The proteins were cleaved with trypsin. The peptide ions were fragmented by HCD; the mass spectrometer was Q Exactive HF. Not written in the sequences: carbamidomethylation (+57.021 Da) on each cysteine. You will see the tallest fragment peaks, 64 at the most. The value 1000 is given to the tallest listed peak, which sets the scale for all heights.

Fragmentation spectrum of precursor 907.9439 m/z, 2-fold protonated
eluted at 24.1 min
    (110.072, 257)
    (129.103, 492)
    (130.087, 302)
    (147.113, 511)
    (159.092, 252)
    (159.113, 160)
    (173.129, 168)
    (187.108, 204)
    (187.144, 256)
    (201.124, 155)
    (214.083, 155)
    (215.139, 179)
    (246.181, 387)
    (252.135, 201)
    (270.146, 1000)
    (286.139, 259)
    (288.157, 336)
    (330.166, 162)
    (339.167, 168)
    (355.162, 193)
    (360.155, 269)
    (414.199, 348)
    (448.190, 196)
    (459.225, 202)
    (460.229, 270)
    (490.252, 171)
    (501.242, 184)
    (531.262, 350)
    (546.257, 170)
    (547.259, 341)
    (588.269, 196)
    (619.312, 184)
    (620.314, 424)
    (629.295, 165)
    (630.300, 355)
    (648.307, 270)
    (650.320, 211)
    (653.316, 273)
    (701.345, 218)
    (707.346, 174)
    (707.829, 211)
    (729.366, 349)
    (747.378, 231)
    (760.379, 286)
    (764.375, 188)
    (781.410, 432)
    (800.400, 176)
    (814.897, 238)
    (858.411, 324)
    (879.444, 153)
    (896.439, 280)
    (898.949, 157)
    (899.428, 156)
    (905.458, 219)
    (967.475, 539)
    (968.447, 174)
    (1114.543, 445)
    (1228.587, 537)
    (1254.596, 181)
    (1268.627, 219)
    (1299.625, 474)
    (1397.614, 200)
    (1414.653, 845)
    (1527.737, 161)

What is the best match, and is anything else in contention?
VSTIDANFADKYDEVK
ID confidence: confident

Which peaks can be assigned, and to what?
| m/z | ion |
|---|---|
| 129.103 | y1-H2O |
| 130.087 | y1-NH3 |
| 147.113 | y1 |
| 159.113 | a2 |
| 187.108 | b2 |
| 187.144 | int(TI-CO) |
| 215.139 | int(TI) |
| 246.181 | y2 |
| 270.146 | b3-H2O |
| 288.157 | b3 |
| 330.166 | int(TID) |
| 414.199 | int(IDAN) |
| 490.252 | y4 |
| 650.320 | y11++ |
| 653.316 | y5 |
| 701.345 | b7 |
| 707.829 | y12++ |
| 764.375 | y13++ |
| 781.410 | y6 |
| 814.897 | y14++ |
| 858.411 | y15++ |
| 896.439 | y7 |
| 899.428 | parent-NH3++ |
| 967.475 | y8 |
| 1114.543 | y9 |
| 1228.587 | y10 |
| 1299.625 | y11 |
| 1397.614 | y12-NH3 |
| 1414.653 | y12 |
| 1527.737 | y13 |

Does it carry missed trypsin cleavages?
1 missed, following K11.

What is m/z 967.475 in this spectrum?
Identity of m/z 967.475: y8 - the last 8 residues (ADKYDEVK), charge 1+.